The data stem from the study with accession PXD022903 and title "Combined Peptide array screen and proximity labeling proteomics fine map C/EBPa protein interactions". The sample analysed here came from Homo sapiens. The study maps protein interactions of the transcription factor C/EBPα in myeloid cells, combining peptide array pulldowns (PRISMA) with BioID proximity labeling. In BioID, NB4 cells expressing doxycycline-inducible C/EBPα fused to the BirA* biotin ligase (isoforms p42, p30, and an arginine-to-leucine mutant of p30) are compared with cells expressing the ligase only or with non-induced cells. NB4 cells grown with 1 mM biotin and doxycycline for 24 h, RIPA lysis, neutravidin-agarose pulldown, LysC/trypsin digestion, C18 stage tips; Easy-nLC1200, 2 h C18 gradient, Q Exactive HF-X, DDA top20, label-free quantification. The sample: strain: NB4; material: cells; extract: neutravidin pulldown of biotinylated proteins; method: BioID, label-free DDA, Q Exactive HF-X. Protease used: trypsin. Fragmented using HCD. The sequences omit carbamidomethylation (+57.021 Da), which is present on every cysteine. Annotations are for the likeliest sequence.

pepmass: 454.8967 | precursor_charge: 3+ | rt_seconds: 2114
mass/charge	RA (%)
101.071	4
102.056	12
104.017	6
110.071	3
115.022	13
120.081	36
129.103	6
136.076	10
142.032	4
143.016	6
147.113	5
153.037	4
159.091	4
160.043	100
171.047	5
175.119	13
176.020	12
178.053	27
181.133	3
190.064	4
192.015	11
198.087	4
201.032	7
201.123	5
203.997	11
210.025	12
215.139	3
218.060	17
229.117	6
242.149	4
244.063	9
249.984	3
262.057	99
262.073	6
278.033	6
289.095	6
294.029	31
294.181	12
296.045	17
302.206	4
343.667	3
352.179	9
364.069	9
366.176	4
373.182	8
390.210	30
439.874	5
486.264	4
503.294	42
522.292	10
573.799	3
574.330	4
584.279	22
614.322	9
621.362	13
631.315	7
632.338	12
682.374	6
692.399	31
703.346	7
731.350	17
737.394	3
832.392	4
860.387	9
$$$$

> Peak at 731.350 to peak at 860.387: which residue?
The gap comes to 129.037. The residue that fits is glutamate (E), residue mass 129.043.

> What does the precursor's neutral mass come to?
The calculation (m/z − 1.00728) × 3 returns 1361.668 Da.

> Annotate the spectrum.
101.071 -> imm. Q, 102.056 -> imm. E, 120.081 -> imm. F, 175.119 -> y1, 366.176 -> b6^2, 373.182 -> b3, 390.210 -> y3, 486.264 -> y4-NH3, 503.294 -> y4, 573.799 -> y9^2, 584.279 -> b5, 614.322 -> y5-H2O, 631.315 -> y10^2, 632.338 -> y5, 731.350 -> b6, 832.392 -> a7, 860.387 -> b7

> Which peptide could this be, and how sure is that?
#1 TDRPNFELSQR (99%)
Probable second peptide in the scan: GCAVVEFK/2 at m/z 455.23, with 147.113 -> y1, 218.060 -> b2, 289.095 -> b3, 294.181 -> y2, 522.292 -> y4, 621.362 -> y5, 692.399 -> y6